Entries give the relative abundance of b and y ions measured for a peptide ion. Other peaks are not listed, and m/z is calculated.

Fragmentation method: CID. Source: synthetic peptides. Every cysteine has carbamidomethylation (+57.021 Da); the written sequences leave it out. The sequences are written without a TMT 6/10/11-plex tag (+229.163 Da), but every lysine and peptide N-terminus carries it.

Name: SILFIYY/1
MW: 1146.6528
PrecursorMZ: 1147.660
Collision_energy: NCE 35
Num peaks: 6
430.286 110 b2+
543.370 260 b3+
605.297 10 y4+
690.439 619 b4+
803.523 809 b5+
966.586 999 b6+

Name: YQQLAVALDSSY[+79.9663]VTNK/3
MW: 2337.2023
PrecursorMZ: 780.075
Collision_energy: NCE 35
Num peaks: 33
345.721 70 y4++
376.276 989 y1+
393.234 30 b1+
467.236 150 y5++
490.319 480 y2+
510.752 50 y6++
521.292 60 b2+
554.268 150 y7++
591.366 529 y3+
611.781 100 y8++
649.351 230 b3+
668.323 170 y9++
690.435 549 y4+
703.842 220 y10++
753.376 460 y11++
762.435 999 b4+
788.895 20 y12++
833.472 190 b5+
845.437 60 y13++
909.466 20 y14++
932.540 420 b6+
933.464 470 y5+
973.495 90 y15++
1003.577 260 b7+
1020.496 80 y6+
1107.528 70 y7+
1116.661 210 b8+
1222.555 70 y8+
1231.688 150 b9+
1318.720 40 b10+
1335.640 20 y9+
1405.752 170 b11+
1406.677 110 y10+

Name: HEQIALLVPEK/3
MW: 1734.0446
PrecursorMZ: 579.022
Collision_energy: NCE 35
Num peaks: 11
301.689 130 y3++
351.223 20 y4++
376.276 20 y1+
404.729 20 b5++
461.271 70 b6++
505.318 20 y2+
517.813 330 b7++
567.348 999 b8++
602.371 589 y3+
701.440 40 y4+
1133.688 30 b8+